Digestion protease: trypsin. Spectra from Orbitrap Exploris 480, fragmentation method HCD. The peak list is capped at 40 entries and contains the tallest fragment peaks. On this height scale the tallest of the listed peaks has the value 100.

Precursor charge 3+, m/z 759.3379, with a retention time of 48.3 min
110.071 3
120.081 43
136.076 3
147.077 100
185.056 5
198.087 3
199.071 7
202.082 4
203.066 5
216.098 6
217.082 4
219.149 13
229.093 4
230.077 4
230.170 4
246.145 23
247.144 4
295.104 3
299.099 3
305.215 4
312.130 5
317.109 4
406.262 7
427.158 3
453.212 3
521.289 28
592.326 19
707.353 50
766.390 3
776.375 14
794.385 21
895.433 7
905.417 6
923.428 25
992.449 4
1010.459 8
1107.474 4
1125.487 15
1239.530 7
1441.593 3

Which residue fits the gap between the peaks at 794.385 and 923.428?
Observed difference: 129.043. Matching residue: glutamate (E). Residue mass: 129.043.

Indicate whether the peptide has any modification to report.
Yes; a TMTpro tag on the N-terminus.

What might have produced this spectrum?
(+304.21)-TDADSESDNSDNNTIFVQ
ID confidence: confident

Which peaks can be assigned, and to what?
120.081,F immonium
147.077,y1
185.056,internal-DS-H2O
198.087,internal-NT-H2O
199.071,internal-SE-H2O
202.082,internal-NS
203.066,internal-DS
216.098,internal-NT
217.082,internal-SE
219.149,internal-FV-CO
229.093,internal-NN
230.077,internal-DN
246.145,y2
247.144,internal-FV
299.099,internal-SDN-H2O
305.215,intact tag
317.109,internal-SDN
406.262,b1
521.289,b2
592.326,b3
707.353,b4
766.390,a5
776.375,b5-H2O
794.385,b5
895.433,a6
905.417,b6-H2O
923.428,b6
992.449,b7-H2O
1010.459,b7
1107.474,b8-H2O
1125.487,b8
1239.530,b9
1441.593,b11

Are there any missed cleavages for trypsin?
It has none.

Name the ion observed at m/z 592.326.
The peak at m/z 592.326 belongs to b3, i.e. the first 3 residues (TDA), charge 1+.

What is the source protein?
TATA-binding protein-associated factor 2N (TAF15, Q92804), residues 222 to 239.

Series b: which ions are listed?
b1, b2, b3, b4, b5, b6, b7, b8, b9 and b11.